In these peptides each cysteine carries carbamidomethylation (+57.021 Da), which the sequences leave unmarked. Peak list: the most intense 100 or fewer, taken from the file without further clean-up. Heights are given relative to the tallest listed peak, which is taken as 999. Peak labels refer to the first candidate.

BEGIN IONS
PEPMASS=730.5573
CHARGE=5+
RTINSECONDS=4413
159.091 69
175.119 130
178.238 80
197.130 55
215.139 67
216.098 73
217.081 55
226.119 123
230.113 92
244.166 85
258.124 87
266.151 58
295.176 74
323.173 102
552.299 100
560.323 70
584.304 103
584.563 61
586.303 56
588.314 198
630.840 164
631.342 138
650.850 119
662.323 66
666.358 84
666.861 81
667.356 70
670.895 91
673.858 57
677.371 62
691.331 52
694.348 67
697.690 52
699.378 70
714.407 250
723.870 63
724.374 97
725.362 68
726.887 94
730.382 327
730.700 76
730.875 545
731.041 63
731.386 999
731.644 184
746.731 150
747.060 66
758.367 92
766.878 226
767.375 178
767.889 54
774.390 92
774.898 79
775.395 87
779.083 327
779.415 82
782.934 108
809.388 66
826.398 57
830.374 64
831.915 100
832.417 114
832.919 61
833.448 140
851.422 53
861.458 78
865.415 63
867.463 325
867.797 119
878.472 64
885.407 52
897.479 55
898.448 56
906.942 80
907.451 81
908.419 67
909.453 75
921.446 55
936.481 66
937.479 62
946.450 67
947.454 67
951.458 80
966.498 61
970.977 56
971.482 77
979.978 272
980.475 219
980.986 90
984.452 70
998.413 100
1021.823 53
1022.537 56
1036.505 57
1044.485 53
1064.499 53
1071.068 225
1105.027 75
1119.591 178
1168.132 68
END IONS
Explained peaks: 244.17 -> y2; 584.30 -> y6; 936.48 -> y9; 630.84 -> y12^2; 666.36 -> y13^2; 723.87 -> y14^2; 774.39 -> y15^2; 831.92 -> y16^2; 946.45 -> y27^3; 1021.82 -> y29^3; 258.12 -> b2; 586.30 -> b5; 699.38 -> b6; 832.42 -> y8-NH3; 159.09 -> imm. W; 631.34 -> y12^2 13C; 666.86 -> y13^2 13C; 667.36 -> y13^2 13C2; 724.37 -> y14^2 13C; 774.90 -> y15^2 13C; 775.40 -> y15^2 13C2; 937.48 -> y9 13C
Potential peptides: {"AWTQVLLGQ(+0.98)AEDKAEVDMDTDAPQVSHKPGGEPK": "50%", "AWTQVLLGQAEDKAEVDMDTDAPQVSHKPGGEPK selected as M+1": "30%"}
Deamidation and a 13C precursor both add about 1 Da.
Observed mass: 3647.750 Da

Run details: The sample comes from Mus musculus. Proteolytic enzyme: trypsin. Instrument: Orbitrap Fusion Lumos (fragmentation by HCD).